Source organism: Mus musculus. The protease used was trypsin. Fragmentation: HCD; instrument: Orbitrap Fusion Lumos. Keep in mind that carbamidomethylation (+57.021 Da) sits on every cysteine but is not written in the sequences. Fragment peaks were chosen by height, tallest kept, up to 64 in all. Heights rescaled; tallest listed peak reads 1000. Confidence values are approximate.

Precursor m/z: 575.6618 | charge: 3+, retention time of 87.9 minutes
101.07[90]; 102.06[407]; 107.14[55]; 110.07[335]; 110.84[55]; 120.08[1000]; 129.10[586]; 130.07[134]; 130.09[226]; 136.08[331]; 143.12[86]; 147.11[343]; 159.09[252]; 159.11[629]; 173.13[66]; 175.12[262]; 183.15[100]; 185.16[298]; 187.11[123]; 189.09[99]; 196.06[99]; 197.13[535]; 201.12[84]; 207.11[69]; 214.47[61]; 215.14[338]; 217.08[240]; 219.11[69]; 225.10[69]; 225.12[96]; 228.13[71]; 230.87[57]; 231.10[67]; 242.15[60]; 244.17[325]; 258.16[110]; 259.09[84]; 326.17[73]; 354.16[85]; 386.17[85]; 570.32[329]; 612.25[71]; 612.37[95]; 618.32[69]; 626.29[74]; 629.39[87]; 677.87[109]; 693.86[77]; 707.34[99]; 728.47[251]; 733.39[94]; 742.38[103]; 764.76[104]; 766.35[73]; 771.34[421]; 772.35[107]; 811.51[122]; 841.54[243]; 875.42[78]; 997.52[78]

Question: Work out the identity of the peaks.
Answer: y1+ at 147.11, y5+ at 629.39, y6+ at 728.47, y7+ at 841.54, b2+ at 225.10, b7+ at 771.34, b7++ at 386.17, b9+ at 997.52, b13++ at 733.39, y1-H2O+ at 129.10, y1-NH3+ at 130.09, y5-NH3+ at 612.37, immonium Q at 101.07, immonium H at 110.07

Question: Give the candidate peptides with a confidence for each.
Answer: SHM(+15.99)LTNAILVQQIIK (0.99)

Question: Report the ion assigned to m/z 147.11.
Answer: The signal at m/z 147.11 is annotated y1+: the last residue (K), charge 1+.

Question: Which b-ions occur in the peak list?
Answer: b2, b7, b9 and b13.

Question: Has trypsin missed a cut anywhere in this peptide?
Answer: Zero missed sites.